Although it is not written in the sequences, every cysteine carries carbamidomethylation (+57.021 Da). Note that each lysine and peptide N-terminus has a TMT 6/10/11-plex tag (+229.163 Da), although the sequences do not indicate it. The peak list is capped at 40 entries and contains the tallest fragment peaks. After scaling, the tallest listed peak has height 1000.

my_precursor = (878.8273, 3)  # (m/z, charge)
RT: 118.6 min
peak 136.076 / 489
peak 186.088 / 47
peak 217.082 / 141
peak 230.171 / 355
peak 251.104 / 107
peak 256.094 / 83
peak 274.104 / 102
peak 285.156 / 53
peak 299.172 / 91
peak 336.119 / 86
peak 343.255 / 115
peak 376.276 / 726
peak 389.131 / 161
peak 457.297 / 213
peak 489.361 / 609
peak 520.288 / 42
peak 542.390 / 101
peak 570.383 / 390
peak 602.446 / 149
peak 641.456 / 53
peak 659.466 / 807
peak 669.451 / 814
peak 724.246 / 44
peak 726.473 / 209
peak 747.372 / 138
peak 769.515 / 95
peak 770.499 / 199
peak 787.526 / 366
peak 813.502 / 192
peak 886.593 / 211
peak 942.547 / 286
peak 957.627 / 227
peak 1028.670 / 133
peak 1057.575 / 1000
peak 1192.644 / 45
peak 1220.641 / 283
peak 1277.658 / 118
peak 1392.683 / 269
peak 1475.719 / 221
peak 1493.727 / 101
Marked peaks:
376.276: y1
489.361: y2
602.446: y3
659.466: y4
787.526: y5
886.593: y6
957.627: y7
1028.670: y8
343.255: b1
457.297: b2
570.383: b3
669.451: b4
726.473: b5
813.502: b6
942.547: b7
1057.575: b8
1220.641: b9
1277.658: b10
1392.683: b11
1493.727: b12
641.456: y4-H2O
770.499: y5-NH3
1475.719: b12-H2O
542.390: a3
1192.644: a9
186.088: internal QG
217.082: internal SE
256.094: internal GSE-H2O
274.104: internal GSE
285.156: internal VQG
299.172: internal AVQ
336.119: internal DYG
389.131: internal GSED
136.076: Y immonium
230.171: tag ion
What it could be:
#1 LNLVGSEDYGDTLAAVQGLLK - 0.99
Modified residues: only the fixed ones
Molecular formula: C112[13C]8H198N26[15N]2O37
Precursor error: -3.1 ppm
Intensity explained: 96%
Bonds covered: 20 of 20
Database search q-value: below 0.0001
Protein's organism: Danio rerio
Observed mass: 2633.460 Da
Order taken from the database: none

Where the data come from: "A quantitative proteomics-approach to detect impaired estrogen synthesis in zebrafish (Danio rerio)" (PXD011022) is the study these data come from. The sample under study is from Danio rerio. Conditions of this sample: material: testis; time: 21 days exposure. Enzyme: trypsin. The measurements were made on Q Exactive.